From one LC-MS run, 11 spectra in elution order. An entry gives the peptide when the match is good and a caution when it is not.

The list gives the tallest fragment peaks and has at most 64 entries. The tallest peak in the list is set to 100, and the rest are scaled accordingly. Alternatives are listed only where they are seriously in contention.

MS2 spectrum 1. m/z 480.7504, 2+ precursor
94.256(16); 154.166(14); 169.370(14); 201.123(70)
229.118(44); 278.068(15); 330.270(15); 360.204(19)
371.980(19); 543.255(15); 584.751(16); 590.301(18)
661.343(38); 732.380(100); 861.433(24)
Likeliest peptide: VEAAMVNAR
Chance of being right: 99%
Matched intensity: 72%
Cleavages seen: 5 of 8
Interpreted peaks: 201.123 is a2, 229.118 is b2, 360.204 is y3, 590.301 is y5, 661.343 is y6, 732.380 is y7, 861.433 is y8

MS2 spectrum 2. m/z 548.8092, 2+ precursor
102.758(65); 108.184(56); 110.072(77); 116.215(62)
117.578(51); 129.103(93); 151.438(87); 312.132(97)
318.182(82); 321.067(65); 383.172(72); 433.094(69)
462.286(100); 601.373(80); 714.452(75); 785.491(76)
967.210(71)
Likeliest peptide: SSHAIALVGNK
Chance of being right: 90%
Matched intensity: 51%
Cleavages seen: 4 of 10
Interpreted peaks: 110.072 is immonium H, 129.103 is y1-H2O, 312.132 is b3, 318.182 is y3, 383.172 is b4, 601.373 is y6, 714.452 is y7, 785.491 is y8

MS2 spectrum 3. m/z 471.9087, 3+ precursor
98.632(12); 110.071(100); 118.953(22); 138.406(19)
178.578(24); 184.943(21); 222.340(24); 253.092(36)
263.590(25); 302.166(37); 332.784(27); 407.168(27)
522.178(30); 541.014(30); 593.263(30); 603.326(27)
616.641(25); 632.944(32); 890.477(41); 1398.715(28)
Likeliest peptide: HDATVSTVHAFTK
Chance of being right: 90%
Matched intensity: 48%
Cleavages seen: 3 of 12
Interpreted peaks: 110.071 is immonium H, 253.092 is b2, 302.166 is y5 2+, 407.168 is b4-H2O, 593.263 is b6-H2O, 603.326 is y5, 890.477 is y8

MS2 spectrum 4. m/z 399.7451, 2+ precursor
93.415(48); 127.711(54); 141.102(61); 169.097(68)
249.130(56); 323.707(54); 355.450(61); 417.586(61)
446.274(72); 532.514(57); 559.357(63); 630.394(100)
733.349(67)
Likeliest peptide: APALAVTR
Chance of being right: 90%
Matched intensity: 44%
Cleavages seen: 3 of 7
Interpreted peaks: 141.102 is a2, 169.097 is b2, 446.274 is y4, 559.357 is y5, 630.394 is y6

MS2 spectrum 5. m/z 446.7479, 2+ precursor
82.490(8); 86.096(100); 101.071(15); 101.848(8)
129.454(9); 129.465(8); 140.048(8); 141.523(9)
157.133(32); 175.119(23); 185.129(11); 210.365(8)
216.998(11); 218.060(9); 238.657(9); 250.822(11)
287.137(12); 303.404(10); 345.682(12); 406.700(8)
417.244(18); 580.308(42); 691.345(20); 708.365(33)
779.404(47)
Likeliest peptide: LAQYIER
Chance of being right: 99%
Matched intensity: 76%
Cleavages seen: 5 of 6
Interpreted peaks: 86.096 is immonium L/I, 101.071 is immonium Q, 157.133 is a2, 175.119 is y1, 185.129 is b2, 287.137 is y2-NH3, 345.682 is y5-H2O 2+, 417.244 is y3, 580.308 is y4, 691.345 is y5-NH3, 708.365 is y5, 779.404 is y6

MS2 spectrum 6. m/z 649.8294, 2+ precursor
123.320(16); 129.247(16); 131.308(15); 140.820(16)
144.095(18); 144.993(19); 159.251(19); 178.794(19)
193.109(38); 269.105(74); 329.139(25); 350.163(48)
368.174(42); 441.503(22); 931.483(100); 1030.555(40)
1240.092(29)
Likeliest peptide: HMVPSLTETGAR
Chance of being right: 60%
Interpreted peaks: 269.105 is b2, 350.163 is b3-H2O, 368.174 is b3, 931.483 is y9, 1030.555 is y10

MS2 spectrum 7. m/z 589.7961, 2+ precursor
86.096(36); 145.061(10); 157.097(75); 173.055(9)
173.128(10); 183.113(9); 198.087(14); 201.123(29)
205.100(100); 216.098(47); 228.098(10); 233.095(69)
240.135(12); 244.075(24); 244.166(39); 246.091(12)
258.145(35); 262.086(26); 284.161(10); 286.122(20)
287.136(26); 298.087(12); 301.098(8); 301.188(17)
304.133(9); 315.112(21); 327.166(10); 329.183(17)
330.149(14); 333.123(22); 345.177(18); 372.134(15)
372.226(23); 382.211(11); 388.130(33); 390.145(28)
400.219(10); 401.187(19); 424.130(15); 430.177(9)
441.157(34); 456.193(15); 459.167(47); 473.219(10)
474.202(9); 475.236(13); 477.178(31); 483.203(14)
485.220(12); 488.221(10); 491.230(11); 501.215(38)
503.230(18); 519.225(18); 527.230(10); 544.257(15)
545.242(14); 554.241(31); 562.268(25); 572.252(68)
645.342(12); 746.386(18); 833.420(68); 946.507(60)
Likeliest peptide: TMISTSWGAPK
Chance of being right: 98%
Matched intensity: 28%
Cleavages seen: 6 of 10
Interpreted peaks: 86.096 is immonium L/I, 205.100 is a2, 233.095 is b2, 244.166 is y2, 372.226 is y4, 645.342 is y6, 746.386 is y7, 833.420 is y8, 946.507 is y9

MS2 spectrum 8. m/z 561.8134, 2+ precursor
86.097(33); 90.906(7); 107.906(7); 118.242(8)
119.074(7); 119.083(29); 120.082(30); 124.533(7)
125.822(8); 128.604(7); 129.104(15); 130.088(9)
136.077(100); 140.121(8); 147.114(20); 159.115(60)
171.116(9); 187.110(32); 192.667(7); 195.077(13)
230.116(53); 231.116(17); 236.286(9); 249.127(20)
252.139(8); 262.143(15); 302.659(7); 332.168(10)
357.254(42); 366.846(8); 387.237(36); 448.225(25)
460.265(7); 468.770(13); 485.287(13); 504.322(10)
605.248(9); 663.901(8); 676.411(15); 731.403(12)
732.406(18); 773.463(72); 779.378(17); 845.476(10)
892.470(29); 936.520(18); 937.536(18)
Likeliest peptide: SVYPTAFPLK
Chance of being right: 99%
Matched intensity: 53%
Cleavages seen: 6 of 9
Interpreted peaks: 86.097 is immonium L/I, 120.082 is immonium F, 129.104 is y1-H2O, 130.088 is y1-NH3, 136.077 is immonium Y, 147.114 is y1, 159.115 is a2, 187.110 is b2, 332.168 is b3-H2O, 357.254 is y3, 387.237 is y7 2+, 468.770 is y8 2+, 504.322 is y4, 676.411 is y6, 773.463 is y7

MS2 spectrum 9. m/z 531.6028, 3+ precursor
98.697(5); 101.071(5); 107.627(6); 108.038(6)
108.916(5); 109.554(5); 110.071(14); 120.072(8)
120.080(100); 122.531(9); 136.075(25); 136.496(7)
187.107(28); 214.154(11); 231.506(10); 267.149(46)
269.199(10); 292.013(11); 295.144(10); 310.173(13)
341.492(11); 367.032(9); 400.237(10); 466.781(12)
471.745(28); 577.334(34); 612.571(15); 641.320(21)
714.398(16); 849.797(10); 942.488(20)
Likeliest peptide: FFQLDPMHPAVYK
Chance of being right: 90%
Matched intensity: 64%
Cleavages seen: 5 of 12
Interpreted peaks: 101.071 is immonium Q, 110.071 is immonium H, 120.080 is immonium F, 136.075 is immonium Y, 267.149 is a2, 295.144 is b2, 310.173 is y2, 471.745 is y8 2+, 577.334 is y5, 641.320 is y11-NH3 2+, 714.398 is y6, 942.488 is y8

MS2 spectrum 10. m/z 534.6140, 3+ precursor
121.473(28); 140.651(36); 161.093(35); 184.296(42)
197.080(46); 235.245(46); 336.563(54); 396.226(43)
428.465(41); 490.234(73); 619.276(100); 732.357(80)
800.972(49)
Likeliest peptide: NPAIVEFVLENSNR
Chance of being right: 90%
Matched intensity: 44%
Cleavages seen: 4 of 13
Interpreted peaks: 396.226 is b4, 490.234 is y4, 619.276 is y5, 732.357 is y6

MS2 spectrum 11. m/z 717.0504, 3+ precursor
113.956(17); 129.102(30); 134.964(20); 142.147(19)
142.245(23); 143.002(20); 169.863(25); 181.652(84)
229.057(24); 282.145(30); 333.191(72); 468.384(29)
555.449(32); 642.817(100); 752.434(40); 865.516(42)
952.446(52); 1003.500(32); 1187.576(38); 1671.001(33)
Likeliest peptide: AKNPLDLLPPSPMVLDDWK
Chance of being right: 90%
Matched intensity: 50%
Cleavages seen: 5 of 18
Interpreted peaks: 129.102 is y1-H2O, 282.145 is internal-PPS, 333.191 is y2, 642.817 is y11 2+, 752.434 is b7, 865.516 is b8, 1003.500 is y8, 1187.576 is y10

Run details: Sample source (organism): Arabidopsis thaliana. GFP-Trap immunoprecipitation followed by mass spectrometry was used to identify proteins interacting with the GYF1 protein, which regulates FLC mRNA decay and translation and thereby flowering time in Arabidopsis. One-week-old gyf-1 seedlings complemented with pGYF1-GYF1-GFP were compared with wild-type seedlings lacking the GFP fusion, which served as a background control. The sample: material: seedlings; time: 1 week old; genotype: wild type; treatment: GFP-Trap pull-down; extract: GFP-Trap immunoprecipitate, on-bead digest. Protease used: trypsin. Spectra were acquired by HCD fragmentation; the instrument was Orbitrap Eclipse.